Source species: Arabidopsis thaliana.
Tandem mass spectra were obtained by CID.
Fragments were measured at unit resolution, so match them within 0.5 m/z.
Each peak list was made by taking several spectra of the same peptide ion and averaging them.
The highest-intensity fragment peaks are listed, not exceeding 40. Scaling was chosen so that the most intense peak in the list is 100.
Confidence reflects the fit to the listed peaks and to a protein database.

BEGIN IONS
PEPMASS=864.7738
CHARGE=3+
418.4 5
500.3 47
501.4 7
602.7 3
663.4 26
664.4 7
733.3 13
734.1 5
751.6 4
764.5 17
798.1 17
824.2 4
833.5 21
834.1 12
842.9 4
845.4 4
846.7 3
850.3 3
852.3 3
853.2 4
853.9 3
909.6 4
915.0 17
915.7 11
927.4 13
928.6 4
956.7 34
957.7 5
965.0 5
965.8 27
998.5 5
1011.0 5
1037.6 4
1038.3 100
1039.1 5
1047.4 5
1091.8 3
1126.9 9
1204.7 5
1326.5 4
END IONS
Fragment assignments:
y4	500.3
y5 +Y	663.4
y6 +T	764.5
y7 +Y	927.4
y8 +A	998.5
y12^2	751.6
b1 +(itraq8)-L	418.4
b7	1091.8
b8 +I	1204.7
b10^2 +NF	733.3
b11^2 +E	798.1
b12^2 +A	833.5
b13^2 +Y	915.0
b14^2 +T	965.8
b14-H2O^2	956.7
b15-H2O^2	1038.3
y4 M+1	501.4
y5 M+1	664.4
y7 M+1	928.6
Putative IDs:
1) (itraq8)-LSC(cam)LGQQINFEAYTYPVER, fairly high
Mods: an iTRAQ 8-plex tag on the N-terminus and carbamidomethylation on C3 | Molecular formula: C109[13C]7H178N29[15N]O35S | Calculated mass: 2591.2997 Da | Organism: Arabidopsis thaliana